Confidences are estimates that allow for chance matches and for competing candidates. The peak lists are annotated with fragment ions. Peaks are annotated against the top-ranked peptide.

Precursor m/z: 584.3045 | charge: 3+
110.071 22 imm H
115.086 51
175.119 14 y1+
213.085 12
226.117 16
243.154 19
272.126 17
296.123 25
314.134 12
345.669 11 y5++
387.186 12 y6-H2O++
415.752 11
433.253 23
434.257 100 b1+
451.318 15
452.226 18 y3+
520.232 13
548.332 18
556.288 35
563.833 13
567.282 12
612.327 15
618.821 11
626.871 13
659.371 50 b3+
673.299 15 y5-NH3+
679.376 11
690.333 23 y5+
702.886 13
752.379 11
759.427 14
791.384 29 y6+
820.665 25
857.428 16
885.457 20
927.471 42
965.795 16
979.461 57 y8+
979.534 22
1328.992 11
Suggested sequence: [+304.2071]-EPQISTTTHYNR
Probability: 99%
Modified residues: a TMTpro tag on the N-terminus | Chemical formula: C69[13C]7H120N20[15N]2O25 | Intensity explained: 40% | Bonds covered: 7 of 11 | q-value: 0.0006 | Protein: Receptor-type tyrosine-protein phosphatase zeta (PTPRZ1, P23471) | Protein's organism: Homo sapiens | Neutral mass: 1749.892 Da

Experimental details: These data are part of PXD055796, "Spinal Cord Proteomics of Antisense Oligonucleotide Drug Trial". This one is from Homo sapiens. Proteolysis: trypsin. Fragmentation by HCD; spectra measured on Orbitrap Astral.